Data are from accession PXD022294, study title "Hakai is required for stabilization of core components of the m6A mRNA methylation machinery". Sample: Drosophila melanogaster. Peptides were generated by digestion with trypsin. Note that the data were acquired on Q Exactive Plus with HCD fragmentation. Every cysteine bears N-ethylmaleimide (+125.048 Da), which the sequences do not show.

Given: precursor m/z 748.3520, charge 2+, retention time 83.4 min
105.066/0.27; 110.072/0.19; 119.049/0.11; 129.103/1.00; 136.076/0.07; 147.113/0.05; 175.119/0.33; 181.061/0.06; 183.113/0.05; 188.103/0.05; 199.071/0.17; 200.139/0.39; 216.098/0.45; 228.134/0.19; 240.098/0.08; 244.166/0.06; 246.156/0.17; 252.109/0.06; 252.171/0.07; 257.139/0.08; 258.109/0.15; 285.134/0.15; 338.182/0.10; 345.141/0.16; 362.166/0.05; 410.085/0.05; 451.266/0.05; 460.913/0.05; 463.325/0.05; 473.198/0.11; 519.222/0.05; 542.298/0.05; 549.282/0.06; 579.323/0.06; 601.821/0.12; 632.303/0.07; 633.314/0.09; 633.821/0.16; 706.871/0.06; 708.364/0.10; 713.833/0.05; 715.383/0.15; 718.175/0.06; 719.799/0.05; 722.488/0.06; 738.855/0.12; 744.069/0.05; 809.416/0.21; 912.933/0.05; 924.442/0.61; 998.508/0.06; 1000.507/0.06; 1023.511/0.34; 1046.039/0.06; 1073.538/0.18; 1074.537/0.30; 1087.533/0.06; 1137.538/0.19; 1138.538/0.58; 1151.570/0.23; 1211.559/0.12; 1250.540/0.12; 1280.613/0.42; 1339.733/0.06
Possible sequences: {"SQEQVDTEQLYR": 0.99}
Elemental formula: C62H98N18O25; Calculated mass: 1494.6951 Da; Share of listed intensity explained: 36%; Backbone bonds with an ion: 10 of 11; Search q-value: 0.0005; Source protein: Protein purity of essence (poe, Q9VLT5); Location: 4590-4601; Observed mass: 1494.689 Da; Stretches of unproven order: S1-Q2
Peak labels: 924.442 = y7; 216.098 = b2; 1280.613 = y10; 1023.511 = y8; 175.119 = y1; 1151.570 = y9; 809.416 = y6; 199.071 = b2-NH3; 345.141 = b3; 473.198 = b4; 708.364 = y5; 338.182 = y2; 136.076 = immonium Y; 632.303 = y10-NH3++; 579.323 = y4; 188.103 = a2; 451.266 = y3